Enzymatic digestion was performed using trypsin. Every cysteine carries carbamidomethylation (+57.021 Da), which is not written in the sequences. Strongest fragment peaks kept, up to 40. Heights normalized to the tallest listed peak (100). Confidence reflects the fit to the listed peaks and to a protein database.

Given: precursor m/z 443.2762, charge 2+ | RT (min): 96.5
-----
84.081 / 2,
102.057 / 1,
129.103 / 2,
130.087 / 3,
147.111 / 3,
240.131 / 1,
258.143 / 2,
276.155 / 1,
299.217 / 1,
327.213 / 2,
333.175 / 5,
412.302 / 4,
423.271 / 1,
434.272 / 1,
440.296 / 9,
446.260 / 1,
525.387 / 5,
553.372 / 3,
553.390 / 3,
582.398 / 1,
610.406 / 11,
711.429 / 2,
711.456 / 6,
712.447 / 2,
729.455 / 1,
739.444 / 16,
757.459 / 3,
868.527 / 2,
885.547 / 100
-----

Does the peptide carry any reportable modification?
No modification to report.

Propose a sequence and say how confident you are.
RAVIIGEK
Probability: 0.99

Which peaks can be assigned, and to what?
y1 (147.11), y2 (276.16), y3 (333.18), y4 (446.26), y7 (729.46), b3 (327.21), b4 (440.30), b6 (610.41), b7 (739.44), y1-H2O (129.10), y1-NH3 (130.09), y2-H2O (258.14), y7-H2O (711.43), b4-NH3 (423.27), a3 (299.22), a4 (412.30), parent-H2O++ (434.27), parent (885.55), Imm-K-NH3 (84.08)

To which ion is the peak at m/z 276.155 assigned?
m/z: 276.155 | Ion: y2 | Description: the last 2 residues (EK), charge 1+